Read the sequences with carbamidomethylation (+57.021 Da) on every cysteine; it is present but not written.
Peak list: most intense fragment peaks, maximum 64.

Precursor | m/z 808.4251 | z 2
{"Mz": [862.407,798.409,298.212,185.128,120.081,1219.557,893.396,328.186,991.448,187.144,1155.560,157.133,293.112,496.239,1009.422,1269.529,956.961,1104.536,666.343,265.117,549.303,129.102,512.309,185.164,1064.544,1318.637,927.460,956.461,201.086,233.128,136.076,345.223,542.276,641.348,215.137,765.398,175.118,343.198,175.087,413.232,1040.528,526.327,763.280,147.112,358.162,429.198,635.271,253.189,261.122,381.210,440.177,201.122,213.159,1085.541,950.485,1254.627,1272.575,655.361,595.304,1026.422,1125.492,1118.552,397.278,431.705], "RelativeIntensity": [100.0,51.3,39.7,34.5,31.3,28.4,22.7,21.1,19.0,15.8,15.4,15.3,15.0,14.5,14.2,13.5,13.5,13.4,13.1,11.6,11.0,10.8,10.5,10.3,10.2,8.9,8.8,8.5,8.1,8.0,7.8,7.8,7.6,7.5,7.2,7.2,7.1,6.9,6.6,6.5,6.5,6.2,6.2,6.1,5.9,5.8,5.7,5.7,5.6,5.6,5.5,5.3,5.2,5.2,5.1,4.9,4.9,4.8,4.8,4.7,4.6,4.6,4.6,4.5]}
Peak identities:
175.118	y1
345.223	y3
862.407	y8
431.705	y8^2+
991.448	y9
1104.536	y10
1219.557	y11
1318.637	y12
185.128	b2
298.212	b3
397.278	b4
512.309	b5
798.409	y8-CH4SO
1040.528	y10-CH4SO
1155.560	y11-CH4SO
1254.627	y12-CH4SO
157.133	a2
328.186	int(LVD)
358.162	int(DLE)
Possible peptides: {"AILVDLEPGTM[Oxidation]DAVR": 0.55, "AILVDLEPGTMDSVR": 0.10, "AILVDLEP[Oxidation]GTMDAVR": 0.10}
Observed mass: 1614.836 Da

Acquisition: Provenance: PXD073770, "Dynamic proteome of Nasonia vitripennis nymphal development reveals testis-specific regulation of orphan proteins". The specimen is from Nasonia vitripennis. Protease: trypsin. The experiment used Q Exactive HF as its mass spectrometer.